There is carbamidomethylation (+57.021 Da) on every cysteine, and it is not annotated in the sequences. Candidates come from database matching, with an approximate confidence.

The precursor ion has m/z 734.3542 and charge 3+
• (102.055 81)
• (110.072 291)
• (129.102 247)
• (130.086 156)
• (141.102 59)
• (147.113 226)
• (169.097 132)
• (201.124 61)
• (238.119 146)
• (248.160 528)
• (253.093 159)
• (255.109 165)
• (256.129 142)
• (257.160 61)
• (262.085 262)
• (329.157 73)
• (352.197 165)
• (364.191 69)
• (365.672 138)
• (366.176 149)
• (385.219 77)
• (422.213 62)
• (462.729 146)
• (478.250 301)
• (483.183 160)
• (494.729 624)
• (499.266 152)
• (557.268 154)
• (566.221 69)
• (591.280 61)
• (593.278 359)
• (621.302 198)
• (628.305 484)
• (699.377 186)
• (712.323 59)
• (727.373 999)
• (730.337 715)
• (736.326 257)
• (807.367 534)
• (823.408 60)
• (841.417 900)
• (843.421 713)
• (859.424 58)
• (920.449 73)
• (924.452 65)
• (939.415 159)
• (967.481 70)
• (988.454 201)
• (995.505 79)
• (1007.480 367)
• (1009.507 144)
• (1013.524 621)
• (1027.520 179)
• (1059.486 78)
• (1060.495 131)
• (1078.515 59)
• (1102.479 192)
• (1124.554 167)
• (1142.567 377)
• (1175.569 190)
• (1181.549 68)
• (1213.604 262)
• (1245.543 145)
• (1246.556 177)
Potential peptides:
* [Carbamyl]-ERVEAVNM[Oxidation]AEGIIHDTETK (low)
Precursor neutral mass: 2200.041 Da
Fragment assignments:
147.113 y1 +K
248.160 y2 +T
478.250 y4 +TE
593.278 y5 +D
730.337 y6 +H
365.672 y6++
843.421 y7 +I
422.213 y7++
1013.524 y9 +GI
1142.567 y10 +E
1213.604 y11 +A
329.157 b2 +[Carbamyl]-ER
557.268 b4 +VE
628.305 b5 +A
727.373 b6 +V
364.191 b6++
841.417 b7 +N
988.454 b8 +M[Oxidation]
494.729 b8++
1059.486 b9 +A
1245.543 b11 +EG
129.102 y1-H2O
130.086 y1-NH3
712.323 y6-H2O
1124.554 y10-H2O
823.408 b7-H2O
924.452 b8-CH4SO
1181.549 b11-CH4SO
699.377 a6
253.093 internal-HD
262.085 internal-NM[Oxidation]
366.176 internal-IHD
385.219 internal-RVE
483.183 internal-HDTE
102.055 imm. E
110.072 imm. H
1246.556 b11 isotope

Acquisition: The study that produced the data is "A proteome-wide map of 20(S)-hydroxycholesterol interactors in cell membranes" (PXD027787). Material from Mus musculus was analysed. Sample details: strain: NIH3T3; material: cell lysate; extract: biotinylated 20(S)-hydroxycholesterol probe pulldown. Digestion enzyme: trypsin. Note that fragmentation was by HCD.